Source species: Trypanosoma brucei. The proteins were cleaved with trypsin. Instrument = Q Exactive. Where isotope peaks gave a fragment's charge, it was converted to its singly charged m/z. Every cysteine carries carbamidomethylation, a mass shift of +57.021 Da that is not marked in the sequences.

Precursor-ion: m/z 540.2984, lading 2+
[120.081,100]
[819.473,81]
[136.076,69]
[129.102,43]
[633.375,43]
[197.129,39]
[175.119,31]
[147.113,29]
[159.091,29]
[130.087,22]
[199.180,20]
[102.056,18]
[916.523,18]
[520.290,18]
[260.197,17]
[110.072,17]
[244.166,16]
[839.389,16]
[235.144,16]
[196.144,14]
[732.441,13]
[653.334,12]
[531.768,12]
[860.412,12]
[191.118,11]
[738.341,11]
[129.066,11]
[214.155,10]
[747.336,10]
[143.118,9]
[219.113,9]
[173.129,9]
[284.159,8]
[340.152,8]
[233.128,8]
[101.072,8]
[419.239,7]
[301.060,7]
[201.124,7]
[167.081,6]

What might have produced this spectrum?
{"YPSVITPFR": "99%"}

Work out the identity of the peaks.
ion	m/z
y1	175.12
y3	419.24
y4	520.29
y5	633.38
y6	732.44
y7	819.47
y8	916.52
a2	233.13
internal PSV	284.16
immonium F	120.08
immonium Y	136.08

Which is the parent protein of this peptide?
5'-3' exoribonuclease 2 (Tb07.26A24.100, Q57XA6), residues 14 to 22.